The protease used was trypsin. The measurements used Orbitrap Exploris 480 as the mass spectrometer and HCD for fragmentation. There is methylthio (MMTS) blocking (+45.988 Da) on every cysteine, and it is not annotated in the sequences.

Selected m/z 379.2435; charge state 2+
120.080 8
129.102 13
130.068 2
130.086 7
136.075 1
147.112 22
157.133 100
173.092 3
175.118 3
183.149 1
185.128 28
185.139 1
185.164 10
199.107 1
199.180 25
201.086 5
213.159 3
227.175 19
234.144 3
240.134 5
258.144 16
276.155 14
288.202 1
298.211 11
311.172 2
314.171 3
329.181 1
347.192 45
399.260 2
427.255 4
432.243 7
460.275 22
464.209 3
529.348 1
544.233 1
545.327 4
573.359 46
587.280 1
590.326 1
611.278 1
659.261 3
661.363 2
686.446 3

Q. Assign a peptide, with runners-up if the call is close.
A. AILIAEK [99%]

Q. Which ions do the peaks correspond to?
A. 129.102 = y1-H2O, 130.086 = y1-NH3, 147.112 = y1, 157.133 = a2, 173.092 = internal AE-CO, 185.128 = b2, 199.180 = internal IL-CO, 201.086 = internal AE, 227.175 = internal IL, 258.144 = y2-H2O, 276.155 = y2, 298.211 = b3, 314.171 = internal IAE, 329.181 = y3-H2O, 347.192 = y3, 427.255 = internal LIAE, 460.275 = y4, 573.359 = y5, 686.446 = y6

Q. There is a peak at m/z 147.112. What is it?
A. Ion y1 is the peak at m/z 147.112: the last residue (K), charge 1+.

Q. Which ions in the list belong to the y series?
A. y1, y2, y3, y4, y5 and y6.

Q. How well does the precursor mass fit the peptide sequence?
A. Since the calculated m/z is 379.2445, the error works out to -2.8 ppm.

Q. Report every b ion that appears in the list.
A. b2 and b3.